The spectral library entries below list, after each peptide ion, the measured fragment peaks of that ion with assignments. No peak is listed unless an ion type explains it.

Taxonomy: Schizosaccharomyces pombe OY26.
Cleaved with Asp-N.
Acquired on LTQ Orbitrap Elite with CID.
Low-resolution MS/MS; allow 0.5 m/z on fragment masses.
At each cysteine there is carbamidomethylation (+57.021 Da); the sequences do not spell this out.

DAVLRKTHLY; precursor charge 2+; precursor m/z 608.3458
295.14 Th, 96 = y2
371.18 Th, 155 = a4
432.27 Th, 95 = y3
461.38 Th, 658 = b8²⁺
517.99 Th, 999 = b9²⁺
551.07 Th, 646 = y9²⁺
555.43 Th, 211 = b5
683.47 Th, 157 = b6
784.44 Th, 126 = b7
921.55 Th, 160 = b8
How sure: confident

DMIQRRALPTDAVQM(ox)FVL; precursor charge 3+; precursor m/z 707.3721
581.85 Th, 781 = b15³⁺
630.85 Th, 389 = b16³⁺
649.33 Th, 48 = b11²⁺
663.90 Th, 530 = b17³⁺
734.34 Th, 124 = b13²⁺ or y6-H2O
789.64 Th, 115 = b14-H2O²⁺
798.64 Th, 240 = b14²⁺
800.55 Th, 43 = b6
823.34 Th, 127 = y7
872.21 Th, 825 = b15²⁺
937.58 Th, 40 = y16²⁺
945.79 Th, 999 = b16²⁺
995.27 Th, 167 = b17²⁺
How sure: confident

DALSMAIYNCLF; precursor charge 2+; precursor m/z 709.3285
500.36 Th, 232 = b5-H2O
518.38 Th, 181 = b5
553.28 Th, 375 = y4
589.42 Th, 701 = b6
590.50 Th, 115 = b6 isotope
716.41 Th, 730 = y5
717.42 Th, 212 = y5 isotope
829.43 Th, 825 = y6
830.51 Th, 164 = y6 isotope
847.50 Th, 147 = b8-H2O
865.38 Th, 999 = b8
866.32 Th, 118 = b8 isotope
900.64 Th, 397 = y7
979.56 Th, 140 = b9
1031.56 Th, 148 = y8
1118.58 Th, 225 = y9
1252.57 Th, 395 = b11
1253.75 Th, 117 = b11 isotope
How sure: confident